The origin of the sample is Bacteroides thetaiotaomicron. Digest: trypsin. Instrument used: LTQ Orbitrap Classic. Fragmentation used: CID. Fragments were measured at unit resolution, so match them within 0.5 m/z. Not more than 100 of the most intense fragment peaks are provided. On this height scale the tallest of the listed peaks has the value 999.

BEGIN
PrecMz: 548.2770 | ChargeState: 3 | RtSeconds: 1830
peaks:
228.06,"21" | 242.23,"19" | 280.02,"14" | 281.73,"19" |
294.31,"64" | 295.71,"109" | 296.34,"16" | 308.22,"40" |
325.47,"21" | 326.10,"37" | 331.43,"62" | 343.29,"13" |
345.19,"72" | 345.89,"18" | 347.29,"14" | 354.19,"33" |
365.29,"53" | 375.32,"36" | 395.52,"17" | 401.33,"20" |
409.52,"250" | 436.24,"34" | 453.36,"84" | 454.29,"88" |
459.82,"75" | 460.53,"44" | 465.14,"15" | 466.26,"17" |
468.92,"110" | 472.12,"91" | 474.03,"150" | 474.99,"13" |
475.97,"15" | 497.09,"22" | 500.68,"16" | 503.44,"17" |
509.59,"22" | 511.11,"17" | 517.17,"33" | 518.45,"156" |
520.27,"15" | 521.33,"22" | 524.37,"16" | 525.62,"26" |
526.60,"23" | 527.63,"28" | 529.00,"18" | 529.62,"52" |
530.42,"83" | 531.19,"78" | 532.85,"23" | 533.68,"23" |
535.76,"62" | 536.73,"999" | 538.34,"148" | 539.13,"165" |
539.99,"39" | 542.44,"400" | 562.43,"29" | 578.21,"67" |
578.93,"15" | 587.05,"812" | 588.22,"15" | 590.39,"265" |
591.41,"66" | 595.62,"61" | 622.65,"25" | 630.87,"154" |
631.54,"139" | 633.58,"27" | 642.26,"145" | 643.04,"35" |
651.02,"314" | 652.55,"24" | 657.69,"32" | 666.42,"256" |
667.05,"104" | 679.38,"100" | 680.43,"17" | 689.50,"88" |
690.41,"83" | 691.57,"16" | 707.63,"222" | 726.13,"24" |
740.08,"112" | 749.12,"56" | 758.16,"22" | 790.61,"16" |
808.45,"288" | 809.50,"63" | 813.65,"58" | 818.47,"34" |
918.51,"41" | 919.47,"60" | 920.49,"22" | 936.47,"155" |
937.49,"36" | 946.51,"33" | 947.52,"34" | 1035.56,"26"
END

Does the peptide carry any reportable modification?
None to report.

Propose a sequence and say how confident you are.
#1 QTIQHVQEENAAFK | high

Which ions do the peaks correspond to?
* 294.31 = y2
* 365.29 = y3
* 409.52 = b7-H2O^2
* 436.24 = y4
* 453.36 = b4-H2O
* 454.29 = b4-NH3
* 468.92 = y8^2
* 472.12 = y12^3
* 474.03 = b8-H2O^2
* 518.45 = y9^2
* 538.34 = b9-H2O^2
* 542.44 = precursor-H2O^3
* 587.05 = y10^2
* 590.39 = b5-H2O
* 630.87 = b11-H2O^2
* 651.02 = y11^2
* 666.42 = b12-H2O^2
* 679.38 = y6
* 680.43 = y6 13C
* 689.50 = b6-H2O
* 707.63 = y12^2
* 740.08 = b13-H2O^2
* 758.16 = y13^2
* 808.45 = y7
* 809.50 = y7 13C
* 936.47 = y8
* 937.49 = y8 13C
* 1035.56 = y9